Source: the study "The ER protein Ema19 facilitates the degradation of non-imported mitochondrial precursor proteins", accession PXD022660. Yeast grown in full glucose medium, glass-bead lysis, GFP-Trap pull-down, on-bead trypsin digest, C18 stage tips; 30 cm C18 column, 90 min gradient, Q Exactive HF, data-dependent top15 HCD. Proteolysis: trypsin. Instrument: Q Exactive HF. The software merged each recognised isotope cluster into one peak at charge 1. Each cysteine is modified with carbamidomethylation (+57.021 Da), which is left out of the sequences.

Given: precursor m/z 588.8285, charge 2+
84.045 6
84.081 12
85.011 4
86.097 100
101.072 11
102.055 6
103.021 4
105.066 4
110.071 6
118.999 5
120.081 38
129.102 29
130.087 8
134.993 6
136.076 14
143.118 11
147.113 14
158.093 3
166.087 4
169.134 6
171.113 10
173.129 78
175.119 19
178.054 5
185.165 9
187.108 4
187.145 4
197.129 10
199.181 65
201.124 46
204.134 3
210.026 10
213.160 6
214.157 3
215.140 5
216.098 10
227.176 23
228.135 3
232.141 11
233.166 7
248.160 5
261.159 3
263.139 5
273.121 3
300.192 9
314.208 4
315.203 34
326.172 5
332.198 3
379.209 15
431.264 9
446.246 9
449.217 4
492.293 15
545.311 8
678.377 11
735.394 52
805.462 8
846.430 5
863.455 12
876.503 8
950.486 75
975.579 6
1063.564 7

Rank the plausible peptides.
LLSQGWLFGR
Estimated confidence: 99%

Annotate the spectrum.
immonium Q-NH3: 84.045
immonium L/I: 86.097
immonium Q: 101.072
immonium F: 120.081
y1-NH3: 158.093
internal LS-CO: 173.129
y1: 175.119
a2: 199.181
internal LS: 201.124
internal SQ: 216.098
b2: 227.176
y2: 232.141
internal LF-CO: 233.166
internal LF: 261.159
internal SQG: 273.121
b3: 314.208
y3: 379.209
y4: 492.293
y5: 678.377
y6: 735.394
y7-NH3: 846.430
y7: 863.455
y8: 950.486
y9: 1063.564

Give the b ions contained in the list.
b2 and b3.

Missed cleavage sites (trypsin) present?
None were missed.

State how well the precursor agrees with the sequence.
The expected m/z is 588.8298, making the error -2.3 ppm.